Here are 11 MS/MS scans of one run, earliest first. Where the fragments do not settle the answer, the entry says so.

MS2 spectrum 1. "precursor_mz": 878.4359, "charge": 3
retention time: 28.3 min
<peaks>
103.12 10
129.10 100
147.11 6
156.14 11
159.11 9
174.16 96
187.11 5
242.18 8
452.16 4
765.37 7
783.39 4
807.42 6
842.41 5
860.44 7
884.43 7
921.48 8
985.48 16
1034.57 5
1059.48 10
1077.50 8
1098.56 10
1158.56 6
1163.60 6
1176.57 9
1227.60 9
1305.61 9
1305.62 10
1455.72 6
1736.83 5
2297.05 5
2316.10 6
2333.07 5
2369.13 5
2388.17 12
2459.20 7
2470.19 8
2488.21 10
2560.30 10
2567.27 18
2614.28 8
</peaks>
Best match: SVYDSRGNPTVEVELTTEKGM[Oxidation]FR via the M+2 peak
Probability correct: 90%
Share of listed intensity explained: 24%
Bond coverage: 9 of 22
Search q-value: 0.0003
Stretches of unproven order: S1-V2, Y3-T10, E18-R23
Ions assigned: 187.11 b_2, 783.39 y_6, 884.43 y_7, 921.48 y_8-CH4SO, 985.48 y_8, 1034.57 y_9-CH4SO, 1059.48 b_10-H2O, 1077.50 b_10, 1098.56 y_9, 1158.56 b_11-H2O, 1163.60 y_10-CH4SO, 1176.57 b_11, 1227.60 y_10, 1305.61 b_12, 1455.72 y_12

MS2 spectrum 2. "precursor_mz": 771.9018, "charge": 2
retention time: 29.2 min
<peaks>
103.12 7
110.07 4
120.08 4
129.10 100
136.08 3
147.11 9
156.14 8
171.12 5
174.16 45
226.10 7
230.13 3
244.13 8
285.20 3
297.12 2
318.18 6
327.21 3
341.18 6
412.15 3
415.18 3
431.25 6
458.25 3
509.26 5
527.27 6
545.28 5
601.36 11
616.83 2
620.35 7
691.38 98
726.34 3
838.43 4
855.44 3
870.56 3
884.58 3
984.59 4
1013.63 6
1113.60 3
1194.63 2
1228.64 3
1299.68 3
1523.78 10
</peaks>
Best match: QNADENVAVGLIGNK via the M+1 peak
Probability correct: 90%
Share of listed intensity explained: 36%
Bond coverage: 7 of 14
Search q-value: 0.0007
Stretches of unproven order: Q1-N2, N6-V9, G10-L11, G13-K15
Ions assigned: 129.10 y_1-H2O, 244.13 y_2-NH3, 297.12 b_3-NH3, 318.18 y_3, 412.15 b_4-NH3, 431.25 y_4, 601.36 y_6, 984.59 y_10, 1113.60 y_11, 1228.64 y_12, 1299.68 y_13

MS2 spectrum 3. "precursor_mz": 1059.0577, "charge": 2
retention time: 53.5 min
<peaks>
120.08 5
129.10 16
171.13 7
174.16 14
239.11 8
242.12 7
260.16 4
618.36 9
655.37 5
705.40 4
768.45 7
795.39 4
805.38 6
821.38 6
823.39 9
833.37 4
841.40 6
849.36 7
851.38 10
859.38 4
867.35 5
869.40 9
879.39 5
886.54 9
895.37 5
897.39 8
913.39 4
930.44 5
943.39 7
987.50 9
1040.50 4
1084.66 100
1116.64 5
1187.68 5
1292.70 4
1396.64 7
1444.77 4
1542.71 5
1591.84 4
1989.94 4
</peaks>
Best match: THSSIFDAAAGIQLSPQFVK
Probability correct: 90%
Share of listed intensity explained: 23%
Bond coverage: 8 of 19
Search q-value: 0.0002
Stretches of unproven order: T1-H2, S3-I5, D7-A8, G11-L14, P16-K20
Ions assigned: 120.08 imm(F), 129.10 y_1-H2O, 239.11 b_2, 618.36 y_5, 705.40 y_6, 841.40 b_8-H2O, 859.38 b_8, 930.44 b_9, 1040.50 b_11-H2O, 1116.64 y_10, 1187.68 y_11, 1444.77 y_14, 1591.84 y_15

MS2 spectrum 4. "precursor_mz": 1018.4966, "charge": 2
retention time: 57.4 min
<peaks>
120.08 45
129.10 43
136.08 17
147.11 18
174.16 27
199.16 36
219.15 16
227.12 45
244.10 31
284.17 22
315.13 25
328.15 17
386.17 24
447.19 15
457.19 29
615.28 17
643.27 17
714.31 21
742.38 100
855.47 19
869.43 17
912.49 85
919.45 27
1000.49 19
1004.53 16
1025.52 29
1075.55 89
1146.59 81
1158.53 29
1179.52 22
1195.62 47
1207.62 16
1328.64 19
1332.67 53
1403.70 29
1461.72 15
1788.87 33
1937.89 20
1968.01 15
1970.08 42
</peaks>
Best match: FVPETEWAYGLPELNNR via the M+1 peak
Probability correct: 99%
Share of listed intensity explained: 50%
Bond coverage: 8 of 16
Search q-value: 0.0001
Stretches of unproven order: F1-V2, P3-T5, P12-R17
Ions assigned: 120.08 imm(F), 136.08 imm(Y), 219.15 a_2, 328.15 int(PET), 457.19 int(PETE), 643.27 int(PETEW), 714.31 int(PETEWA), 742.38 y_6, 855.47 y_7, 912.49 y_8, 1075.55 y_9, 1146.59 y_10, 1332.67 y_11, 1461.72 y_12, 1788.87 y_15

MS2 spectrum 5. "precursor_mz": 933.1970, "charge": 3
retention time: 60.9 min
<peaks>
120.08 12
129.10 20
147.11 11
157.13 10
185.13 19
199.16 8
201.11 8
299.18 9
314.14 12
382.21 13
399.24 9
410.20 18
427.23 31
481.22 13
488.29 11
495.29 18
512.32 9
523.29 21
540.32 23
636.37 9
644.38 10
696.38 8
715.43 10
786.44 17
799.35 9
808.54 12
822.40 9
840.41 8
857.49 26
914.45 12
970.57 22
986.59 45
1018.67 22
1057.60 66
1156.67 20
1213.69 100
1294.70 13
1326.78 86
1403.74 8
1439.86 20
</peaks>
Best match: AIIAGAGGAAHLP[Oxidation]GMVAAMTPLPVIGVPVK via the M+2 peak
Probability correct: 20%
Close rivals: AIIAGAGGAAHLPGM[Oxidation]VAAMTPLPVIGVPVK via the M+2 peak (prob. 5%)
These differ only in where the modification sits.
Ions assigned, assuming the first: 157.13 a_2, 185.13 b_2, 808.54 y_8, 1018.67 y_10, 1057.60 y_21(2+), 1403.74 b_16

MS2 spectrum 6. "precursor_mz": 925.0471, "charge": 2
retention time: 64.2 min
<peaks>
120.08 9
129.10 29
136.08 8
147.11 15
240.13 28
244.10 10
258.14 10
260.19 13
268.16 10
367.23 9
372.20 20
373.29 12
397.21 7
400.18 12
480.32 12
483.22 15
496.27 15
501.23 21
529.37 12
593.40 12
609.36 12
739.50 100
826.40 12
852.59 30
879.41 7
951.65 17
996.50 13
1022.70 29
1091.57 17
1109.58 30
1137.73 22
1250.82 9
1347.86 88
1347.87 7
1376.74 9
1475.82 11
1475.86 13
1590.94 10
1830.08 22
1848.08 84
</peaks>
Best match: EKNEPLDAVIPIGVLIK via the M+1 peak
Probability correct: 99%
Share of listed intensity explained: 82%
Bond coverage: 13 of 16
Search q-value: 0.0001
Stretches of unproven order: E1-K2, N3-E4, P11-I12
Ions assigned: 129.10 y_1-H2O, 147.11 y_1, 240.13 b_2-H2O, 258.14 b_2, 260.19 y_2, 367.23 int(PIGV), 480.32 int(PIGVL), 483.22 b_4-H2O, 501.23 b_4, 529.37 y_5, 593.40 int(PIGVLI), 609.36 int(PLDAVI), 739.50 y_7, 826.40 b_7, 852.59 y_8, 879.41 b_8-H2O, 951.65 y_9, 996.50 b_9, 1022.70 y_10, 1091.57 b_10-H2O, 1109.58 b_10, 1137.73 y_11, 1250.82 y_12, 1347.86 y_13, 1376.74 b_13, 1475.82 b_14, 1590.94 y_15, 1848.08 parent

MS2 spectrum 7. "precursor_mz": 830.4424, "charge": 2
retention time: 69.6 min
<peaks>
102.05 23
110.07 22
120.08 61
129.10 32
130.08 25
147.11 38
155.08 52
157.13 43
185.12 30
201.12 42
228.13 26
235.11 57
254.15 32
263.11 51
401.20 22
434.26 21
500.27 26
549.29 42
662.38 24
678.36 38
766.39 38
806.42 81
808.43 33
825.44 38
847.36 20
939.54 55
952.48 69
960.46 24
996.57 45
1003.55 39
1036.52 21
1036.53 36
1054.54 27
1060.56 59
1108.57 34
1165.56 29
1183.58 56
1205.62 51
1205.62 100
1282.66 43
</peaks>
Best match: GIGGSDLGPVM[Oxidation]VTEALK
Probability correct: 60%
Ions assigned: 102.05 imm(E), 147.11 y_1, 228.13 b_3, 996.57 y_10-CH4SO, 1003.55 y_9, 1060.56 y_10

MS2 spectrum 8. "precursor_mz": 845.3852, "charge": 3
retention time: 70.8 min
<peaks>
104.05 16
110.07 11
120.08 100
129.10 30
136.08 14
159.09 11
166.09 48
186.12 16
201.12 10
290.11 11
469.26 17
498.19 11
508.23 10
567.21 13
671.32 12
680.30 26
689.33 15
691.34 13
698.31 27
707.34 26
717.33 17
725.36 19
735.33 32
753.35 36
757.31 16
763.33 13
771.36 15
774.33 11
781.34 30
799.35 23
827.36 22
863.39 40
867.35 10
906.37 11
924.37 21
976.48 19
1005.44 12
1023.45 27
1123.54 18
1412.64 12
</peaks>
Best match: GVMGYTEDAVVSSDFLGDTHSSIF
Probability correct: 90%
Share of listed intensity explained: 43%
Bond coverage: 8 of 23
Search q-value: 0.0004
Stretches of unproven order: G1-A9, S12-D14, G17-D18, T19-I23
Ions assigned: 104.05 imm(M), 110.07 imm(H), 120.08 imm(F), 136.08 imm(Y), 166.09 y_1, 691.34 y_6, 863.39 y_8, 906.37 b_9-H2O, 924.37 b_9, 976.48 y_9, 1005.44 b_10-H2O, 1023.45 b_10, 1123.54 y_10, 1412.64 y_13

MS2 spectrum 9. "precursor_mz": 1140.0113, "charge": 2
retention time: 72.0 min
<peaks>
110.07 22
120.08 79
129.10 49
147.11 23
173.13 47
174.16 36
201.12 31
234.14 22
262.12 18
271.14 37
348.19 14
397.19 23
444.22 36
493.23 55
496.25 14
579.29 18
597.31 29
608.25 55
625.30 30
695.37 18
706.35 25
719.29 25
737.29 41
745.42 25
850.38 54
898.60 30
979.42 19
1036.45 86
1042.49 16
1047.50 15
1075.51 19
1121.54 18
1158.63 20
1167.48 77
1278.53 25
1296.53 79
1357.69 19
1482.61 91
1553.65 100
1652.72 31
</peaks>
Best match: SLFGGYVAWEMGELEDGSDSK via the M+2 peak
Probability correct: 99%
Share of listed intensity explained: 76%
Bond coverage: 14 of 20
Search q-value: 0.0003
Stretches of unproven order: S1-L2, G4-Y6, G17-D19, S20-K21
Ions assigned: 120.08 imm(F), 129.10 y_1-H2O, 173.13 a_2, 201.12 b_2, 234.14 y_2, 262.12 int(FGG), 348.19 b_3, 444.22 b_5-H2O, 493.23 y_5, 597.31 a_6, 608.25 y_6, 625.30 b_6, 706.35 b_7-H2O, 719.29 y_7-H2O, 737.29 y_7, 850.38 y_8, 979.42 y_9, 1036.45 y_10, 1167.48 y_11, 1278.53 y_12-H2O, 1296.53 y_12, 1482.61 y_13, 1553.65 y_14, 1652.72 y_15

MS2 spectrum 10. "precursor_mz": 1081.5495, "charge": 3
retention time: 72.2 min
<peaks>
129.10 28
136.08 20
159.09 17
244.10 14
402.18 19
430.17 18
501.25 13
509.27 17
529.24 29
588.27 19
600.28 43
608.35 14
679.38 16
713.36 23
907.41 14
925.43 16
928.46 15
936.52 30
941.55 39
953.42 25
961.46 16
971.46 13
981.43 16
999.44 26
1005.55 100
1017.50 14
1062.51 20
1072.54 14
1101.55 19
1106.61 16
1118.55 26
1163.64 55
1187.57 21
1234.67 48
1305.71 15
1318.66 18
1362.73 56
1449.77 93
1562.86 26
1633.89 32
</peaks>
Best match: KVENEEEFLSLYQQAANEIP[Oxidation]GSPIFIMK via the M+2 peak
Probability correct: 40%
Close rivals: KVENEEEFLSLYQQAANEIPGSPIFIM[Oxidation]K via the M+2 peak (prob. 15%)
These differ only in where the modification sits.
Ions assigned, assuming the first: 136.08 imm(Y), 1005.55 y_9, 1118.55 b_9, 1187.57 b_10-H2O, 1318.66 b_11

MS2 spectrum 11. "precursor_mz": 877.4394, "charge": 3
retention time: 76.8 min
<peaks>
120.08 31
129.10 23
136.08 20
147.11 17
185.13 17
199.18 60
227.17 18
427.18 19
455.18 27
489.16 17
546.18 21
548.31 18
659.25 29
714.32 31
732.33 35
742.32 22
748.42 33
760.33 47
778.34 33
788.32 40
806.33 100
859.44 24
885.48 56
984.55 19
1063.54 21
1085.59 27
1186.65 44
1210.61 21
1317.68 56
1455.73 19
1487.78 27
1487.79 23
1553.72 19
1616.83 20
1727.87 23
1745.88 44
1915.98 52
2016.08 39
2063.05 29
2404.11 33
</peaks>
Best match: IIN[Ammonia-loss]DEFGIEEGLMTTVHSITATQK
Probability correct: 70%
Ions assigned: 120.08 imm(F), 199.18 a_2, 455.18 int(IN[Ammonia-loss]DE), 489.16 int(N[Ammonia-loss]DEF), 548.31 y_5, 748.42 y_7, 885.48 y_8, 984.55 y_9, 1085.59 y_10, 1186.65 y_11, 1317.68 y_12, 1487.79 y_14, 1616.83 y_15, 1727.87 y_16-H2O, 1745.88 y_16, 1915.98 y_18, 2063.05 y_19, 2404.11 y_22

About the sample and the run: Proteins were cut into peptides with trypsin.